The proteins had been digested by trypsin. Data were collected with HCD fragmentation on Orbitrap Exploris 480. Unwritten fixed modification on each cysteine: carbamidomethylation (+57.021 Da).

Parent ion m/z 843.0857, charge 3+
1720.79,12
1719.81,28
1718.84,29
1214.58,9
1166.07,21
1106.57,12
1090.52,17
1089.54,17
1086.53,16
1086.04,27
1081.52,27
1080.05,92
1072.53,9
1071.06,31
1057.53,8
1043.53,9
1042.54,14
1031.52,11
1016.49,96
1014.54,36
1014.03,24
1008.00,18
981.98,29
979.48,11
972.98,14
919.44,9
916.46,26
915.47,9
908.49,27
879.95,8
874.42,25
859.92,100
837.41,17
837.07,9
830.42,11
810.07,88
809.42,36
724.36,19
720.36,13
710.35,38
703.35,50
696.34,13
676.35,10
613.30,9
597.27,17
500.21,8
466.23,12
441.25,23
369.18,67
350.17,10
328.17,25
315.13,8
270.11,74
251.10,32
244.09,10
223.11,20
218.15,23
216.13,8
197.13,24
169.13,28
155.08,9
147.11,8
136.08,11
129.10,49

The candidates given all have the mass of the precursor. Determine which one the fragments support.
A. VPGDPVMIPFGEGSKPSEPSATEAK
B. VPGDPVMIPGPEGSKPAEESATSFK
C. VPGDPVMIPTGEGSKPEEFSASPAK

A. Matching the b and y ions to the spectrum gives 17 for A, 15 for B and 15 for C.

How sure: confident
Peaks accounted for: {"859.92": "y17++", "1016.49": "y10", "1080.05": "y21++", "810.07": "y24+++", "270.11": "internal PGD", "369.18": "b4", "129.10": "y1-H2O", "809.42": "b8", "1718.84": "y17", "981.98": "y19++", "169.13": "a2", "916.46": "y18++", "328.17": "internal PVM", "197.13": "b2", "218.15": "y2", "441.25": "internal PVMI", "1166.07": "y23++", "837.41": "p-NH3+++", "597.27": "internal PGDPVM", "972.98": "y19-H2O++", "696.34": "b7", "466.23": "b5", "1031.52": "y20++", "244.09": "internal GEG", "1214.58": "y24++", "919.44": "y9", "837.07": "p-H2O+++", "155.08": "internal PG", "216.13": "internal SK", "147.11": "y1"}